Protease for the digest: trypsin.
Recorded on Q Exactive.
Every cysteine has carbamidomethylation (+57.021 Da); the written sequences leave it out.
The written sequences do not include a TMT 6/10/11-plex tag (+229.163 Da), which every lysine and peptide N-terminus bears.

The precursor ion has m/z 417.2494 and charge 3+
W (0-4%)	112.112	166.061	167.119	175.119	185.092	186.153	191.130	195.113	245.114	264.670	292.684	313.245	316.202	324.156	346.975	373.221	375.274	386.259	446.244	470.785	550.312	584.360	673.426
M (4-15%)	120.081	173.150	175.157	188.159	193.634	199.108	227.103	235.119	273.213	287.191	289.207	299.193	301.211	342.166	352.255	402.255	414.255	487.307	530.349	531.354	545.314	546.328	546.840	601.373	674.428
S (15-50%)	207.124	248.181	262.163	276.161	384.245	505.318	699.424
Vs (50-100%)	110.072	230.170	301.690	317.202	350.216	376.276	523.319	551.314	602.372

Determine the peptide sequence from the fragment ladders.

The precursor, m/z 417.2494 with charge state 3+, has neutral mass 1248.726 Da.

y series, C-terminal end first, starting from the mass of water plus a proton (19.018):
y1 376.276: +357.258 = K(+229.16)
y2 505.318: +129.042 = E
y3 602.372: +97.054 = P
y4 699.424: +97.052 = P
From the last y ion up to MH+: 550.31 = a gap (residues unknown)

b ladder (N-terminus first), start = proton (1.007):
b1 317.202: +316.195 = S with the terminal +229.16
b2 414.255: +97.053 = P
b3 551.314: +137.059 = H

The spectrum matches SPHPPEK, whose calculated mass is 1248.723 Da.

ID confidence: 0.99
Assigned peaks: {"imm(H)": 110.072, "int. PP-CO": 167.119, "int. PP": 195.113, "int. PE-CO": 199.108, "int. PH-CO": 207.124, "int. PE": 227.103, "cleaved tag": 230.170, "int. PH": 235.119, "b3 2+": 276.161, "a1": 289.207, "y3-H2O 2+": 292.684, "y3 2+": 301.690, "b1": 317.202, "int. PPE": 324.156, "y4 2+": 350.216, "y1": 376.276, "a2": 386.259, "b2": 414.255, "y2-H2O": 487.307, "y2": 505.318, "a3": 523.319, "b3": 551.314, "y3-H2O": 584.360, "y3": 602.372, "y4": 699.424}